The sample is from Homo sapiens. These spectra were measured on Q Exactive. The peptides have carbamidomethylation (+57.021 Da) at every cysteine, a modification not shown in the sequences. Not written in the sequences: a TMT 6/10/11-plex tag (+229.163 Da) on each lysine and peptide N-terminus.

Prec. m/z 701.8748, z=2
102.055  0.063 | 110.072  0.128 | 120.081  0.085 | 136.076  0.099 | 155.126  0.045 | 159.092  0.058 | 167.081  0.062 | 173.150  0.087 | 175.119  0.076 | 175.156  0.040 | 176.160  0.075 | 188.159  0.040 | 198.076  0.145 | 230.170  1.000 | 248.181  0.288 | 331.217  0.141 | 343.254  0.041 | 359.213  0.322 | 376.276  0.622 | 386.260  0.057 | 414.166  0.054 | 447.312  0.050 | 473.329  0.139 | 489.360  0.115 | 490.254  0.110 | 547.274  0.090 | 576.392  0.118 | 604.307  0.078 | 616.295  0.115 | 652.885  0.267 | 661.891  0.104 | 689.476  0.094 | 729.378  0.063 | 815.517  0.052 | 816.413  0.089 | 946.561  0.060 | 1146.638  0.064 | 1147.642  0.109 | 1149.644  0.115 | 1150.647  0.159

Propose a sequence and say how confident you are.
EMGS(+79.97)LSIK
Assignment confidence: firm, 99%

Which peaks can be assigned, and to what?
Imm-E at 102.055, whole tag at 230.170, a1 at 331.217, b1 at 359.213, y1 at 376.276, y2 at 489.360, b2 at 490.254, b3 at 547.274, y3 at 576.392, b4-H3PO4 at 616.295, precursor-H3PO4++ at 652.885, y4 at 689.476, b5-H3PO4 at 729.378, y6-H3PO4 at 815.517, b6-H3PO4 at 816.413, y7-H3PO4 at 946.561

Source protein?
Serine/threonine-protein kinase 10 (STK10, O94804), residues 511 to 518.